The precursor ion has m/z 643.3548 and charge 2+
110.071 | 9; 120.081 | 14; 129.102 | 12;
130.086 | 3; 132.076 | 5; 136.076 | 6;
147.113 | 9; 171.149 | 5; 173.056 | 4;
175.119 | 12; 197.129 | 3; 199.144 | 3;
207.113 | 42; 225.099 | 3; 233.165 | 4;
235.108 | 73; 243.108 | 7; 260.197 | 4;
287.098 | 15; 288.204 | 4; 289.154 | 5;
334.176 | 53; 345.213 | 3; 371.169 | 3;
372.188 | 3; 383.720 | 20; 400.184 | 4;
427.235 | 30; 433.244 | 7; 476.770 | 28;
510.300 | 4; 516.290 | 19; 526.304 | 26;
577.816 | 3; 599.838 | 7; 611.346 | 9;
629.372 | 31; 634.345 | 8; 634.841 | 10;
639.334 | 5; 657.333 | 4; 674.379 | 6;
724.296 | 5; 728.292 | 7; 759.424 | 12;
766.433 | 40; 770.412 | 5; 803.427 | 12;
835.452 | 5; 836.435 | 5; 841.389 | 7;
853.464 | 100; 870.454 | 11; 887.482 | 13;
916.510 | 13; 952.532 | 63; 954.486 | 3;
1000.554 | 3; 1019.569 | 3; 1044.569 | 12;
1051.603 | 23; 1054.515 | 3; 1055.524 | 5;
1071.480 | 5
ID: SFVVSHLNNIR
Estimated probability: 99%
Elemental formula: C57H92N18O16 | Calculated monoisotopic mass: 1284.6939 Da | Error: +0.9 ppm | Intensity explained: 73% | Bond coverage: 9 of 10 | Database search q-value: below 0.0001 | Measured neutral mass: 1284.695 Da | Order taken from the database: none
Matched peaks: 853.464 y7; 235.108 b2; 952.532 y8; 334.176 b3; 207.113 a2; 766.433 y6; 629.372 y5; 427.235 y7++; 476.770 y8++; 526.304 y9++; 1051.603 y9; 383.720 y6++; 516.290 y4; 120.081 imm F; 175.119 y1; 634.841 parent-NH3++; 110.071 imm H; 634.345 parent-H2O++; 433.244 b4; 599.838 y10++; 836.435 y7-NH3; 171.149 int VV-CO; 835.452 y7-H2O; 288.204 y2; 657.333 b6; 199.144 int VV; 225.099 int SH
Looks chimeric with: DGNIQEGDVVLK [z=2] - 147.113 y1; 173.056 b2; 260.197 y2; 287.098 b3; 400.184 b4; 759.424 y7; 887.482 y8

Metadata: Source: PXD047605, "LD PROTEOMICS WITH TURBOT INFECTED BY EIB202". The biological source of the sample is Scophthalmus maximus. Conditions of this sample: material: liver lipid droplets; time: 48 hours post-injection; treatment: PBS injection (control). Proteolysis: trypsin. For these measurements the instrument was Q Exactive HF and fragmentation was done by HCD.